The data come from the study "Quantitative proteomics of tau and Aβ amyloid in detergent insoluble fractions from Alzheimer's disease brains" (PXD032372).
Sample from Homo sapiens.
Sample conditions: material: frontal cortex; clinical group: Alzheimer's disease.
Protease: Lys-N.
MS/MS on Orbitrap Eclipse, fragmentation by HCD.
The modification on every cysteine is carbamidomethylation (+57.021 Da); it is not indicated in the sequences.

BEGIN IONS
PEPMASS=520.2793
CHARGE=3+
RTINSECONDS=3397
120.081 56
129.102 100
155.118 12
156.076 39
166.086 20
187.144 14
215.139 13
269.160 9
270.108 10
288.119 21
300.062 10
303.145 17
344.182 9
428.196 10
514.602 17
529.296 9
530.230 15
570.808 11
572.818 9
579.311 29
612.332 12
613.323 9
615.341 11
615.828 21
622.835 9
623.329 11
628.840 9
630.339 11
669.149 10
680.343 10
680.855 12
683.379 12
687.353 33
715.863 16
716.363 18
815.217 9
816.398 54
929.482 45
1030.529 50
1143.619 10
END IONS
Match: KADTLTLEERVHF
ID confidence: secure
Theoretical neutral mass: 1557.8151 Da
Mass error: +0.6 ppm
Share of listed intensity explained: 62%
Cleavages seen: 11 of 12
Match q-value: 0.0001
Organism: Homo sapiens
Order taken from the database: E9-R10
Peaks accounted for:
  120.081 imm F
  816.398 y6
  1030.529 y8
  929.482 y7
  687.353 y5
  579.311 b10^2
  288.119 int. ADT
  166.086 y1
  716.363 y12^2+i
  303.145 y2
  514.602 parent-NH3^3
  715.863 y12^2
  187.144 int. TL-CO
  215.139 int. TL
  612.332 b6-H2O
  630.339 b6
  680.343 y11^2
  1143.619 y9
  270.108 int. ADT-H2O
  613.323 b6-NH3
  628.840 b11^2
  529.296 b5
  344.182 y5^2
  622.835 y10^2